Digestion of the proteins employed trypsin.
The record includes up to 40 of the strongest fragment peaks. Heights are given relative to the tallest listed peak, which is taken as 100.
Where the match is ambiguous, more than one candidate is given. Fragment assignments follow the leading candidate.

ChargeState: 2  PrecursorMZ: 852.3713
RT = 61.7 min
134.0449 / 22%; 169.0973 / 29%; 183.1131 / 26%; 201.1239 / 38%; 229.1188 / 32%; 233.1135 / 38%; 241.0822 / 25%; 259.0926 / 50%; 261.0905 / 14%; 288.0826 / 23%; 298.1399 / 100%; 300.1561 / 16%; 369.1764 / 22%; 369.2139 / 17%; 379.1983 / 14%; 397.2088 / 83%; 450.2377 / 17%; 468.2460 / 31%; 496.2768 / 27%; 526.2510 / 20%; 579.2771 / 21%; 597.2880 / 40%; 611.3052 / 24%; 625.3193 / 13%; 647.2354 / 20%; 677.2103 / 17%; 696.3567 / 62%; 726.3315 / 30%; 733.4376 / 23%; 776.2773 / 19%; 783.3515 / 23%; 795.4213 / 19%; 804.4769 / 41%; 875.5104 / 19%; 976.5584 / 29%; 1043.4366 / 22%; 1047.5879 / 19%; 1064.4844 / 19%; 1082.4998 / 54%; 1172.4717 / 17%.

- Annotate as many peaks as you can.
  y1 +D at 134.0449, y2 +V at 233.1135, b2 +EV at 229.1188, b3 +A at 300.1561, b4 +P at 397.2088, b5 +A at 468.2460, b6 +E at 597.2880, b7 +V at 696.3567, b8 +V at 795.4213, b11 +DDG at 1082.4998, y7-H2O at 776.2773, b4-H2O at 379.1983, b5-H2O at 450.2377, b6-H2O at 579.2771, b11-H2O at 1064.4844, a2 at 201.1239, a4 at 369.2139, int AP at 169.0973, int EE-H2O at 241.0822, int EE at 259.0926, int ME at 261.0905, int DDG at 288.0826, int PAE at 298.1399, int APAE at 369.1764, int PAEVV at 496.2768, int PAEVVD at 611.3052

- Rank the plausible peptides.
  EVAPAEVVDDGMEEVD
Confidence: secure, 99%
Looks chimeric with: HNVNLLNRPDGVDNTPGAGSGAGAAATAAAQLFVR [z=4] - y6 at 733.4376, y7 at 804.4769, y8 at 875.5104, y9 at 976.5584